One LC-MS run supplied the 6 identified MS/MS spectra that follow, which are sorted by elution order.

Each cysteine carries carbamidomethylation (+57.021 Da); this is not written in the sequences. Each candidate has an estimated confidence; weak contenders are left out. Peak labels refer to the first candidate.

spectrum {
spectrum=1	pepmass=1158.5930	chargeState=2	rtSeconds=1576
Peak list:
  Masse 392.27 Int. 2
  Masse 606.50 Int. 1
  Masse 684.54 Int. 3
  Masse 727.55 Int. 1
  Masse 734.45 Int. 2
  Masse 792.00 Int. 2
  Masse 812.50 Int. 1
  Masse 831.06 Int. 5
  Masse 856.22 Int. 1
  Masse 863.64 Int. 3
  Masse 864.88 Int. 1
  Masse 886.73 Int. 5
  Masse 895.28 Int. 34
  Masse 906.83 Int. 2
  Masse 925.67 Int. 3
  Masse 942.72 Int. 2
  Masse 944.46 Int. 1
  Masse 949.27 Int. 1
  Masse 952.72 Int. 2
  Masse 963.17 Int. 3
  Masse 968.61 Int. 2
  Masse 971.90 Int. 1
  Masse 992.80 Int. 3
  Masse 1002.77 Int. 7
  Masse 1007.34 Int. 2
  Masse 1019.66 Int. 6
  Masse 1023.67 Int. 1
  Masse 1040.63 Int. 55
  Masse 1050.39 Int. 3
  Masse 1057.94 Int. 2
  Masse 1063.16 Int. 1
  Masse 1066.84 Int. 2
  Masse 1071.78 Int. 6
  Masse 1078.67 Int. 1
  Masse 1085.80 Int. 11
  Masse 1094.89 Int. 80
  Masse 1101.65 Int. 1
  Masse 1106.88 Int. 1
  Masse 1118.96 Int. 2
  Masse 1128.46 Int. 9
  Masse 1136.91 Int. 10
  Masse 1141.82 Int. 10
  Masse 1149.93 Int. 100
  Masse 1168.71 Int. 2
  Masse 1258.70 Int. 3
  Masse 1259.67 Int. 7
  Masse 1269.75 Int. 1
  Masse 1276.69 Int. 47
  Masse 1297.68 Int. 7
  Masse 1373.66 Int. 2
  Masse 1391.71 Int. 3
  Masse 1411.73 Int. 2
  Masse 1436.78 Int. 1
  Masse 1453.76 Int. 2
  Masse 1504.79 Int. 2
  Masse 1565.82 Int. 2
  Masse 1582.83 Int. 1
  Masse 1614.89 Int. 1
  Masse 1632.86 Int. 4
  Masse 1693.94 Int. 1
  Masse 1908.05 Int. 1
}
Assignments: p-18^2+ = 1149.93, b9 = 1040.63, y11 = 1276.69, y15^2+ = 895.28, b19^2+ = 1085.80, y11-17 = 1259.67, b11 = 1297.68, y9 = 1019.66, y14 = 1632.86, y12 = 1391.71, b6 = 684.54, y11-18 = 1258.70, y8 = 863.64, b16^2+ = 963.17, b8 = 925.67, y13 = 1504.79, b12 = 1453.76, y12-18 = 1373.66, y7 = 734.45, b10 = 1168.71, y4 = 392.27, b7 = 812.50, y14-18 = 1614.89, b14-17 = 1693.94, b16-17 = 1908.05, b13 = 1582.83
Top candidate: LAEVDRQIDQEREQTLSSAK
Confidence in the match: near certain
Alternatives: none
PTMs: none
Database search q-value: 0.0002
Precursor neutral mass: 2315.171 Da

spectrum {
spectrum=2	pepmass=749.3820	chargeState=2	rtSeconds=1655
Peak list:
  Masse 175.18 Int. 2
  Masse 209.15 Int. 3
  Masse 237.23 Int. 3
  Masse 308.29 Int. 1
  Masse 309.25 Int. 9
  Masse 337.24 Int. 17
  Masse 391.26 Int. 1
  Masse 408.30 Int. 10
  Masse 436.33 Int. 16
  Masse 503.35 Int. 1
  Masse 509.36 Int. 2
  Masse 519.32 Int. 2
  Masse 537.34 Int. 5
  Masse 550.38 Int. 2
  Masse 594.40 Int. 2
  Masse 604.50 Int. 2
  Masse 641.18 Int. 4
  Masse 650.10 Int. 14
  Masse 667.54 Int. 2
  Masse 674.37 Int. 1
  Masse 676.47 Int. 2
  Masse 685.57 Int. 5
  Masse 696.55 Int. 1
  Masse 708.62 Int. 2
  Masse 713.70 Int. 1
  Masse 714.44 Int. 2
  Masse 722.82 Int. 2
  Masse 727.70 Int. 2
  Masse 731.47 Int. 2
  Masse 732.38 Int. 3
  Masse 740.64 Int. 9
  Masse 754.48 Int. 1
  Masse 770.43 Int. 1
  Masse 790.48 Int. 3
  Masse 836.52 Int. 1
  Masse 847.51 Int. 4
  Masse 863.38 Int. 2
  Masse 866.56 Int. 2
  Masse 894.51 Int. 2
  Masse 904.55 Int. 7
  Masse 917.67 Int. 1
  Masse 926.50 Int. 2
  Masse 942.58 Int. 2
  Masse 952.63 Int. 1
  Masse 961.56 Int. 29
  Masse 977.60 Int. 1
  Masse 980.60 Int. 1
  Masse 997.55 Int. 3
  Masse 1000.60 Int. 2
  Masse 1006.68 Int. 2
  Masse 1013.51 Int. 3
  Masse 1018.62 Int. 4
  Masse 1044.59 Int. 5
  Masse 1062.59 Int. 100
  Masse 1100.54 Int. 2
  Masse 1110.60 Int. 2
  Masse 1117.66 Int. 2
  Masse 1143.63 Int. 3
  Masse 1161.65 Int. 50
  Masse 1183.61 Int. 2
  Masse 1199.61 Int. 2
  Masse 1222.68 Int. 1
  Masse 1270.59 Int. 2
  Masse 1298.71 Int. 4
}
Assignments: y10 = 1062.59, y11 = 1161.65, y9 = 961.56, b4 = 337.24, b5 = 436.33, y12^2+ = 650.10, a5 = 408.30, a4 = 309.25, p-18^2+ = 740.64, y8 = 904.55, b6 = 537.34, y10-18 = 1044.59, y13^2+ = 685.57, y12 = 1298.71, y7 = 847.51, y11-18 = 1143.63, y6 = 790.48, y5 = 604.50, b10 = 894.51, y1 = 175.18, b7 = 594.40, b13 = 1222.68
Top candidate: GAAHVTGGGWTNLTR
Confidence in the match: near certain
Alternatives: none
PTMs: none
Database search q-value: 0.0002
Precursor neutral mass: 1496.749 Da

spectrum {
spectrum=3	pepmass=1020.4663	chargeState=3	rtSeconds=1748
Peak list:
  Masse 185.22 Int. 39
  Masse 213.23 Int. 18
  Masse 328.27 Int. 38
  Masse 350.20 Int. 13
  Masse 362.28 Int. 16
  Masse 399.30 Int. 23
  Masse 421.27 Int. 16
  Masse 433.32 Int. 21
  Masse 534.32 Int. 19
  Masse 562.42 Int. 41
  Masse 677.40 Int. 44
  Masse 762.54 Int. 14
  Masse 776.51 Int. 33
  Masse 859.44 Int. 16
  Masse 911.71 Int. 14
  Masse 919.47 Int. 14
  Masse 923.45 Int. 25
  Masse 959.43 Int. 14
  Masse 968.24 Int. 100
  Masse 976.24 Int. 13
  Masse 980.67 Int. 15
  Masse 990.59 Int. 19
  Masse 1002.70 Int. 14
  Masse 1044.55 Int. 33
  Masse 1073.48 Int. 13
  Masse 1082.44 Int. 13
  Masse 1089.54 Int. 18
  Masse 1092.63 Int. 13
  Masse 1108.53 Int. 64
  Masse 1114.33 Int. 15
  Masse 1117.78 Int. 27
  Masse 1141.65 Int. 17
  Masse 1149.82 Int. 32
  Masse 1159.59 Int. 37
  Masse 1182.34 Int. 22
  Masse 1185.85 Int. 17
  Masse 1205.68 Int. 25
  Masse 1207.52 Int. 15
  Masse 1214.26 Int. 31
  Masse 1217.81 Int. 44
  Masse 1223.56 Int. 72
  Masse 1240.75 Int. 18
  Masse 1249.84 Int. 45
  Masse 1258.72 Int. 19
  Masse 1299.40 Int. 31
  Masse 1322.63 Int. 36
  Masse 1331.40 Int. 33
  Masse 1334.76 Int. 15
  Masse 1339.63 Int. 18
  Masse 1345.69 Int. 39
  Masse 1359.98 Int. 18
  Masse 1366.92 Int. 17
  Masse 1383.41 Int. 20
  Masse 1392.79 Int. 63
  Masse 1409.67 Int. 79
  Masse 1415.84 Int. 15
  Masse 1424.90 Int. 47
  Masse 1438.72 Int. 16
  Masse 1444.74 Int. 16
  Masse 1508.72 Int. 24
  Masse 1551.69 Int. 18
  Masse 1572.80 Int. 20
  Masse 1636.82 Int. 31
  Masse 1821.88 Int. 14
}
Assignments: y13 = 1409.67, y11 = 1223.56, y10 = 1108.53, y24^2+ or b24^2+ = 1249.84, y6 = 677.40, y5 or b5 = 562.42, a2 = 185.22, b3 = 328.27, y12 = 1322.63, y25^2+ = 1331.40, y7 or b15^2+ = 776.51, y22^2+ = 1149.82, y23^2+ = 1214.26, y16 = 1636.82, y8 = 923.45, y14 = 1508.72, b4 = 399.30, y4 = 433.32, a5 = 534.32, b2 = 213.23, b24-18^2+ or y24-18^2+ = 1240.75, b15 = 1551.69, y26^2+ = 1366.92, y3 = 362.28, y21^2+ = 1114.33, b7 = 762.54, y18 = 1821.88, y18^2+ or y26^3+ = 911.71, y19^2+ = 976.24
Top candidate: IVDAYAEAM(ox)EEGKGAVSVDGQM(ox)VDEATNK
Confidence in the match: near certain
Alternatives: none
PTMs: oxidation on M9 and oxidation on M22
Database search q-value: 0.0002
Precursor neutral mass: 3058.377 Da

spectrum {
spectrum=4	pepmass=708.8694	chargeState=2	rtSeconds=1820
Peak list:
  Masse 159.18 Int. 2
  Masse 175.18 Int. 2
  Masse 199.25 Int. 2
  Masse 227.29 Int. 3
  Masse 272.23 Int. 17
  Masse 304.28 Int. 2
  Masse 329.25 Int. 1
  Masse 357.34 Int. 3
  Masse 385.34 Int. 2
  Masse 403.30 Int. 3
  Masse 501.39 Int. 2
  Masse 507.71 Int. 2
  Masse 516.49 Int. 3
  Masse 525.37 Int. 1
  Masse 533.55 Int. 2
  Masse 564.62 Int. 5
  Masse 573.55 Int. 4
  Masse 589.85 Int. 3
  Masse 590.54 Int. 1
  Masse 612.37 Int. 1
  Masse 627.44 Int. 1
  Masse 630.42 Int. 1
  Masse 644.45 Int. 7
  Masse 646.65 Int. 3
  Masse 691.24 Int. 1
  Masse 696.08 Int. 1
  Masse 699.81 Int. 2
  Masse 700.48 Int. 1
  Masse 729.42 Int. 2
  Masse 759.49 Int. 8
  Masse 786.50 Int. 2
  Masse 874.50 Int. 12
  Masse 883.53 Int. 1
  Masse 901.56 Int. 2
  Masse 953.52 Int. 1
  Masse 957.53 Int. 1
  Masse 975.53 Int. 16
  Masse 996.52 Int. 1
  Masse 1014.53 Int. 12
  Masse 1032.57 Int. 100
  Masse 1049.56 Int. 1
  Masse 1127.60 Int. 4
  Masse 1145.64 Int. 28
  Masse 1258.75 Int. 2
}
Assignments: y9 = 1032.57, y10 = 1145.64, b3 = 272.23, y8 = 975.53, y7 = 874.50, b10 or y9-18 = 1014.53, y6 = 759.49, y5 = 644.45, y10-18 = 1127.60, y10^2+ = 573.55, y3 = 403.30, a4 = 357.34, y4 = 516.49, p-18^2+ = 699.81, b2 = 159.18, y1 = 175.18, y2 = 304.28, b9-18 = 883.53, b6-18 = 525.37
Top candidate: TGLIGTDDQIVER
Confidence in the match: near certain
Alternatives: none
PTMs: none
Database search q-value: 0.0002
Precursor neutral mass: 1415.724 Da

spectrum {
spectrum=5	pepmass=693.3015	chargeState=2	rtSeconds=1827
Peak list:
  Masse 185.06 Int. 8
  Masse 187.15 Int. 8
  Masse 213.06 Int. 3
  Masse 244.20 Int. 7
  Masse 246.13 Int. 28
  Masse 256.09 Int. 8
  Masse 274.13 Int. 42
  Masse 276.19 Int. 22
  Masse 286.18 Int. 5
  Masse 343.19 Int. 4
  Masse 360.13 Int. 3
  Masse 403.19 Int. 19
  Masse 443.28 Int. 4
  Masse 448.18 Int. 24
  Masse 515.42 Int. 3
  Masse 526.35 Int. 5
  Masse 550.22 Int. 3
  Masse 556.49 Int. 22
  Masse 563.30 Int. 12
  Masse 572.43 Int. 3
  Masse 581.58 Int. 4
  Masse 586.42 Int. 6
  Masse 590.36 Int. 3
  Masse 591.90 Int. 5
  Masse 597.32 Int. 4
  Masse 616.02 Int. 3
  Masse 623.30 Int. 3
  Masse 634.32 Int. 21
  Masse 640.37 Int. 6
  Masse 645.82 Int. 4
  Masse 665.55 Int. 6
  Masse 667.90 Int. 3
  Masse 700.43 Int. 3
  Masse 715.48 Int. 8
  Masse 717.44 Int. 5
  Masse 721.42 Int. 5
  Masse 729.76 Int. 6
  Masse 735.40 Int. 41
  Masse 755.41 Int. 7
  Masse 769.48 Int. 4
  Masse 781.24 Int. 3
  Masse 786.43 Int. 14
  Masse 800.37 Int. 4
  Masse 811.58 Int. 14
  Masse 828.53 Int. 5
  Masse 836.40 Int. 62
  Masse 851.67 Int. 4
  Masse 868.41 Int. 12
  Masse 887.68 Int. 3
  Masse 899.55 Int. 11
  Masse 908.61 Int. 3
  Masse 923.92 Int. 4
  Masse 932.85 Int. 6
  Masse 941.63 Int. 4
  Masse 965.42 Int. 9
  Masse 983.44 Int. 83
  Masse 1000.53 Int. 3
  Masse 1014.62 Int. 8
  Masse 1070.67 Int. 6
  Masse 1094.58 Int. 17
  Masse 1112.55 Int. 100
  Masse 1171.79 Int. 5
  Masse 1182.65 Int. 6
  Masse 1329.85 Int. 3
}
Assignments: y10 = 1112.55, y9 = 983.44, y8 = 836.40, b2 = 274.13, y7 = 735.40, a2 = 246.13, y4 = 448.18, y2 = 276.19, y6 = 634.32, b3 = 403.19, y10-18 = 1094.58, y5 = 563.30, y9-18 = 965.42, b2-18 = 256.09, y7-18 = 717.44, a5 = 623.30, b4 = 550.22
Top candidate: SWEFTTADGDTR
Confidence in the match: near certain
Alternatives: none
PTMs: none
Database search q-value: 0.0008
Precursor neutral mass: 1384.588 Da

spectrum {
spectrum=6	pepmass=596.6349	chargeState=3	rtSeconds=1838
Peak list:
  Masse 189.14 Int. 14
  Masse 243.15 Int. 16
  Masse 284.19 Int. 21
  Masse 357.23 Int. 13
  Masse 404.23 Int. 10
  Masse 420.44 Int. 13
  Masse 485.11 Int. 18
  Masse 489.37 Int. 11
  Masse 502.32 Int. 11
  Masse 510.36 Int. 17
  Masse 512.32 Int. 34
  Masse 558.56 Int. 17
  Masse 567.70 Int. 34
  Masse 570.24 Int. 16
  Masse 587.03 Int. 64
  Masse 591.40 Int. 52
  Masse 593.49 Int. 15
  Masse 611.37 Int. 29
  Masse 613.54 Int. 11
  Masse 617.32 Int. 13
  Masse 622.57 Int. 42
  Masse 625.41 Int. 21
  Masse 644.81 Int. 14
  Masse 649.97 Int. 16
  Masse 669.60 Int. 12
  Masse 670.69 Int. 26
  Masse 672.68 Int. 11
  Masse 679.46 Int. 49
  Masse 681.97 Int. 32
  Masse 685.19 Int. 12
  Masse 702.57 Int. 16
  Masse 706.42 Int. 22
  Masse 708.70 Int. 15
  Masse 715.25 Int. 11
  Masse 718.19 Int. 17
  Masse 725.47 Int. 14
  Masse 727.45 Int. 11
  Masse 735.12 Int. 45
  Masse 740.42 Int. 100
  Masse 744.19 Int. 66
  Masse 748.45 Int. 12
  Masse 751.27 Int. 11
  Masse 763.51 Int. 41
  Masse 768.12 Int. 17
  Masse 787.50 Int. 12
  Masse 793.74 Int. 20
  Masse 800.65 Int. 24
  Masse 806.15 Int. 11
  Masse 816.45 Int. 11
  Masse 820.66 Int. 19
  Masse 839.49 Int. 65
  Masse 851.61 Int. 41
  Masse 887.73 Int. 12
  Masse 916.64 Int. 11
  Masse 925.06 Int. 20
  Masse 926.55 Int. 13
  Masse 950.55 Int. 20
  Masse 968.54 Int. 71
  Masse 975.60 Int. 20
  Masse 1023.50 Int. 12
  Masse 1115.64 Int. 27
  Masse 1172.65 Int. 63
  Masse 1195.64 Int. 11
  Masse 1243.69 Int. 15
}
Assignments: y6 = 740.42, y8 = 968.54, y13^2+ = 744.19, y7 = 839.49, y10^2+ = 587.03, y10 = 1172.65, y12^2+ = 679.46, y11^2+ = 622.57, y15^3+ = 567.70, y5 = 611.37, y9 = 1115.64, y14^2+ = 800.65, b3-18 = 284.19, y8-18 = 950.55, y8^2+ = 485.11, y4 = 510.36, y9^2+ = 558.56, y11 = 1243.69, b2 = 189.14, y7^2+ = 420.44
Top candidate: STIENAGFEVETHVVR
Confidence in the match: near certain
Alternatives: none
PTMs: none
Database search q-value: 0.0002
Precursor neutral mass: 1786.883 Da

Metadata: Experimental condition: run type: fraction series; organism: Candidatus Nanohaloarchaeum antarcticus with Halorubrum lacusprofundi (enrichment co-culture); material: cells (whole cell protein extract); extract: SDS-PAGE gel slice, in-gel trypsin digest; fraction: gel slice below 52 kDa. Digest: trypsin. Instrument: Orbitrap Fusion Lumos. MS2 resolution: low (0.5 m/z tolerance).